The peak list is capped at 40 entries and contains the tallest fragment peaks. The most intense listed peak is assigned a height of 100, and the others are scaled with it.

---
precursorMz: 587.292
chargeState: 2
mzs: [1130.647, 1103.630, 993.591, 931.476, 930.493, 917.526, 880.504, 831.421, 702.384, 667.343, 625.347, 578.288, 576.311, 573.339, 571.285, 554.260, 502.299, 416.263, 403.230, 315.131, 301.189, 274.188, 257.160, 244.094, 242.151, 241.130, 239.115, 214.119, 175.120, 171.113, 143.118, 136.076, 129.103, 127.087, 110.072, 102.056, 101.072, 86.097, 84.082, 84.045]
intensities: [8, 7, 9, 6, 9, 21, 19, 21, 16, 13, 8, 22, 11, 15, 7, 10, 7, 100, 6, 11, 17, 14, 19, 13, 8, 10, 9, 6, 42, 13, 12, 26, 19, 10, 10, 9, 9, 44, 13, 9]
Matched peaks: y1 +R (175.120); y2 +V (274.188); y3 +E (403.230); y4 +V (502.299); y5 +A (573.339); y6 +E (702.384); y7 +E (831.421); y8 +V (930.493); b2 +QD (244.094); y2-17 (257.160); a1 (101.072); parent-18^2 (578.288); imm E-18 (84.045); imm E (102.056)
Top candidate: QDVEEAVEVR (0.99)
Modified residues: none
Molecular formula: C48H80N14O20
Calculated monoisotopic mass: 1172.5673 Da
Explained intensity: 33%
Cleavages seen: 8 of 9
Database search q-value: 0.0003

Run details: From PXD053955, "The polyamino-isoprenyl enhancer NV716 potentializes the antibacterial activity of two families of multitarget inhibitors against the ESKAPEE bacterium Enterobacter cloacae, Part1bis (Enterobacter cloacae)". The biological material was derived from Enterobacter cloacae. Recorded for this sample: strain: ATCC 23355; material: cell lysate; extract: streptavidin enrichment of click-labelled proteins. Protease used: trypsin. MS/MS acquired on Q Exactive Plus. The peak lists were processed by MaxQuant, which moves fragments of known charge to their 1+ m/z.